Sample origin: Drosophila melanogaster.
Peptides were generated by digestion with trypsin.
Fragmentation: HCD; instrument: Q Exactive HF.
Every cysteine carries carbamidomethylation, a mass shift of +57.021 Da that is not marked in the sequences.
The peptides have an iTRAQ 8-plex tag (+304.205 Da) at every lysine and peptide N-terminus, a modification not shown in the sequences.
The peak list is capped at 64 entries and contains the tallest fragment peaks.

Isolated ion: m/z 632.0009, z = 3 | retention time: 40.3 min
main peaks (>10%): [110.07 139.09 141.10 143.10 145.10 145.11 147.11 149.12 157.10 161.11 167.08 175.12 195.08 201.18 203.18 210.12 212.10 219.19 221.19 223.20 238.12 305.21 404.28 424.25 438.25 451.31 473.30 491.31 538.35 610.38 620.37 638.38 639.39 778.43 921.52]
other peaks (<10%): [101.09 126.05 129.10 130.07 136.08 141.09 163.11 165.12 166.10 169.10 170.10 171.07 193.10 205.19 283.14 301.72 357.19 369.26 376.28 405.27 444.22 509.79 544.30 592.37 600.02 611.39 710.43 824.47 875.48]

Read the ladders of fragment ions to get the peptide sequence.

The precursor's neutral mass is 1892.981 Da, given m/z 632.0009 and charge 3+.

Reading from the C-terminal end, the y series starts at water plus a proton (19.018):
y1 451.31: +432.29 = K(+304.21)
y2 538.35: +87.04 = S
y3 639.39: +101.04 = T
y4 710.43: +71.04 = A
y5 824.47: +114.04 = N
y6 921.52: +97.05 = P
Remaining mass between the last y ion and MH+: 972.47 = a stretch that the mass alone does not identify

The b series is read from the N-terminus and starts from a proton (1.007):
b1 404.28: +403.27 = V with the terminal +304.21
b2 491.31: +87.03 = S
b3 638.38: +147.07 = F

Joining the ladders at b 638.38 and y 921.52: 335.10 = a stretch that the mass alone does not identify

The steps fix VSF<335.10>PNATSK, where a mass stands for residues that they leave open.

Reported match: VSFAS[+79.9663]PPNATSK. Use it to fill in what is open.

The gap of 335.10 is AS[+79.9663]P, calculated 335.088.
Peptide mass: 1892.986 Da (calculated).

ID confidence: confident
What each peak is: 283.14 -> int. PNA, 305.21 -> intact tag, 376.28 -> a1, 404.28 -> b1, 451.31 -> y1, 473.30 -> b2-H2O, 491.31 -> b2, 509.79 -> y7++, 538.35 -> y2, 544.30 -> y8-H3PO4++, 610.38 -> a3, 620.37 -> b3-H2O, 638.38 -> b3, 639.39 -> y3, 710.43 -> y4, 778.43 -> b5-H3PO4, 824.47 -> y5, 875.48 -> b6-H3PO4, 921.52 -> y6